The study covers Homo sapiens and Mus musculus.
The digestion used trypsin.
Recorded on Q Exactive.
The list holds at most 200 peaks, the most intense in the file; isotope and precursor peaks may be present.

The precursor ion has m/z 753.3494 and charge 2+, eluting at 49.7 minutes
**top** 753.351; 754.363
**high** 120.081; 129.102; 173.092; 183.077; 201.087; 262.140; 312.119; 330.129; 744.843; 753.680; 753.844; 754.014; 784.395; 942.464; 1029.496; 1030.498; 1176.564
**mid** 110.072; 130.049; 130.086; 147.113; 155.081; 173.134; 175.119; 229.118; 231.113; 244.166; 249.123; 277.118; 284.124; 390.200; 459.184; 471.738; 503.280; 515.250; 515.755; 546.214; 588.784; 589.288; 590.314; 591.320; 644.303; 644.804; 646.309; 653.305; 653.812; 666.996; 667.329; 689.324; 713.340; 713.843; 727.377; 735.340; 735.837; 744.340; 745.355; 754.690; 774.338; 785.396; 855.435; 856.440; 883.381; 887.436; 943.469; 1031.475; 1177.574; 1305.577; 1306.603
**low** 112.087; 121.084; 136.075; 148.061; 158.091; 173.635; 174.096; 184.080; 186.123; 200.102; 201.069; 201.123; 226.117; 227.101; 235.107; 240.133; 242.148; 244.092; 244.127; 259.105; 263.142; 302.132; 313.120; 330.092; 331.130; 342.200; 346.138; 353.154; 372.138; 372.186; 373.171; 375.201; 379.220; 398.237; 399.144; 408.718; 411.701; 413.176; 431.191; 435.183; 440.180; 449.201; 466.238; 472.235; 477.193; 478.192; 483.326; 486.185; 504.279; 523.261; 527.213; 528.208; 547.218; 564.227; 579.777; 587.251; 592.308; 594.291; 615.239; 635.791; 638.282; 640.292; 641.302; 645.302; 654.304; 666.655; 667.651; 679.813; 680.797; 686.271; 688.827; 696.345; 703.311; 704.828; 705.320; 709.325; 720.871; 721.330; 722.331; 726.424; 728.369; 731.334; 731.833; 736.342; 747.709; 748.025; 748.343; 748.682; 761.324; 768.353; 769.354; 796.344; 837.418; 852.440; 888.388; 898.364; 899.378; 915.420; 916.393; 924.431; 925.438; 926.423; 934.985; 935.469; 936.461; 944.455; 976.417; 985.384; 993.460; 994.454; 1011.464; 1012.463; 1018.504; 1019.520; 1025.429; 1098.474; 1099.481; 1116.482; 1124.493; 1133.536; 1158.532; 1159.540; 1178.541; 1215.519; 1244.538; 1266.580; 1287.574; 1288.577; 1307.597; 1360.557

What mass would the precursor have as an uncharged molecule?
1504.684 Da [(m/z − 1.00728) × 2].

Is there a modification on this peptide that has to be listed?
No, nothing to report.

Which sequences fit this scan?
- EAEFSSAGHSLQDK	firm

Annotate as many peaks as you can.
110.072 [H immonium], 120.081 [F immonium], 121.084 [F immonium isotope], 129.102 [y1-H2O], 130.086 [y1-NH3], 147.113 [y1], 173.092 [a2], 174.096 [a2 isotope], 183.077 [b2-H2O], 184.080 [b2-H2O isotope], 201.087 [b2], 201.123 [int(SL)], 235.107 [int(FS)], 242.148 [int(LQ)], 244.092 [int(QD)], 244.127 [y2-H2O], 249.123 [int(EF-CO)], 259.105 [int(EF-H2O)], 262.140 [y2], 263.142 [y2 isotope], 277.118 [int(EF)], 302.132 [a3], 312.119 [b3-H2O], 313.120 [b3-H2O isotope], 330.129 [b3], 331.130 [b3 isotope], 353.154 [int(SAGH)], 372.186 [y3-H2O], 373.171 [y3-NH3], 390.200 [y3], 449.201 [a4], 459.184 [b4-H2O], 466.238 [int(HSLQ)], 471.738 [y9++], 472.235 [y9++ isotope], 477.193 [b4], 478.192 [b4 isotope], 503.280 [y4], 504.279 [y4 isotope], 515.250 [y10++], 515.755 [y10++ isotope], 546.214 [b5-H2O], 547.218 [b5-H2O isotope], 564.227 [b5], 579.777 [y11-H2O++], 588.784 [y11++], 589.288 [y11++ isotope], 590.314 [y5], 591.320 [y5 isotope], 644.303 [y12-H2O++], 644.804 [y12-H2O++ isotope], 645.302 [y12-H2O++ 2nd isotope], 653.305 [y12++], 653.812 [y12++ isotope], 679.813 [y13-H2O++], 688.827 [y13++], 727.377 [y6], 744.340 [parent-H2O++], 744.843 [parent-NH3++], 753.351 [parent++], 784.395 [y7], 785.396 [y7 isotope], 837.418 [y8-H2O], 855.435 [y8], 856.440 [y8 isotope], 898.364 [b9-H2O], 942.464 [y9], 943.469 [y9 isotope], 1029.496 [y10], 1030.498 [y10 isotope], 1098.474 [b11-H2O], 1099.481 [b11-H2O isotope], 1116.482 [b11], 1176.564 [y11], 1177.574 [y11 isotope], 1244.538 [b12], 1288.577 [y12-NH3]

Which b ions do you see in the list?
b2, b3, b4, b5, b11 and b12.